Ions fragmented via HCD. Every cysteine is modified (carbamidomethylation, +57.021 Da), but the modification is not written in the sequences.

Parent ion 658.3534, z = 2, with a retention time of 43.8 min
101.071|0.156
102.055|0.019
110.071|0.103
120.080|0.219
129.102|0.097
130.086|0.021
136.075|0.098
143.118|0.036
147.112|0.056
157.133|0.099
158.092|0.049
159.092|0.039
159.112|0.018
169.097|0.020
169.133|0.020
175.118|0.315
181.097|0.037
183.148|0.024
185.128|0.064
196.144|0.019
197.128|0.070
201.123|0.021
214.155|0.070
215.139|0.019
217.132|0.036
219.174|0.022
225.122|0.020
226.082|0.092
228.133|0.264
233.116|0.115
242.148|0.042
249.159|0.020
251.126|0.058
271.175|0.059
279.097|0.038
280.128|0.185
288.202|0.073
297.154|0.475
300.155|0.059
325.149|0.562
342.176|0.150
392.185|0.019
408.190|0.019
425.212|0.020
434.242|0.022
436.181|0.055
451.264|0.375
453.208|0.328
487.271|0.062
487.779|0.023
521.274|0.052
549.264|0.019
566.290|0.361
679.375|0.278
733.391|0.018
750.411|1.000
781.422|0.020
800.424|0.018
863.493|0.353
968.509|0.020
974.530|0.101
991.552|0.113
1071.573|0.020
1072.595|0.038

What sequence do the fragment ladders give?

Precursor (2+) at m/z 658.3534: neutral mass 1314.692 Da.

y series, read from the C-terminus, beginning at water plus a proton (19.018):
y1 175.118: +156.100 = R
y2 288.202: +113.084 = L/I
y3 451.264: +163.062 = Y
y5 679.375: +228.111 = a gap consistent with D + L/I, or E + V, or M + P
y7 863.493: +184.118 = a gap consistent with A + L/I
y8 991.552: +128.059 = Q
Interval from the last y ion to the full peptide (MH+): 324.15 = a gap, left open

From the N-terminus, the b series, with one proton (1.007) as its origin:
b ion 226.082: +225.075 = a gap, left open
b ion 325.149: +99.067 = V
b ion 453.208: +128.059 = Q
b ion 566.290: +113.082 = L/I
b ion 750.411: +184.121 = a gap consistent with A + L/I

Between the cleavages of b 566.290 and y 679.375, by the precursor mass: 71.04 = A
Between the cleavages of b 750.411 and y 679.375, by the precursor mass: 113.08 = L/I
Between the cleavages of b 750.411 and y 451.264, by the precursor mass: 115.03 = D

These singly charged ions give only part of the sequence: <225.075>VQLALDYLR. I and L are not distinguished.

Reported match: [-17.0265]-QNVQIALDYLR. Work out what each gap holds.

The gap of 225.075 is [-17.0265]-QN, calculated 225.075.
Calculated mass 1314.693 Da; observed 1314.692 Da.

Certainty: 99%
Ion assignments: 175.118 [y1]; 288.202 [y2]; 451.264 [y3]; 679.375 [y5]; 863.493 [y7]; 991.552 [y8]; 226.082 [b2]; 325.149 [b3]; 453.208 [b4]; 566.290 [b5]; 750.411 [b7]; 158.092 [y1-17]; 271.175 [y2-17]; 434.242 [y3-17]; 974.530 [y8-17]; 487.271 [y8-18^2+]; 436.181 [b4-17]; 549.264 [b5-17]; 733.391 [b7-17]; 297.154 [a3]; 425.212 [a4]; 157.133 [internal-IA-28]; 185.128 [internal-IA]; 214.155 [internal-QI-28]; 228.133 [internal-VQ]; 242.148 [internal-QI]; 279.097 [internal-DY]; 300.155 [internal-ALD]; 342.176 [internal-NVQ]; 101.071 [imm. Q]; 136.075 [imm. Y]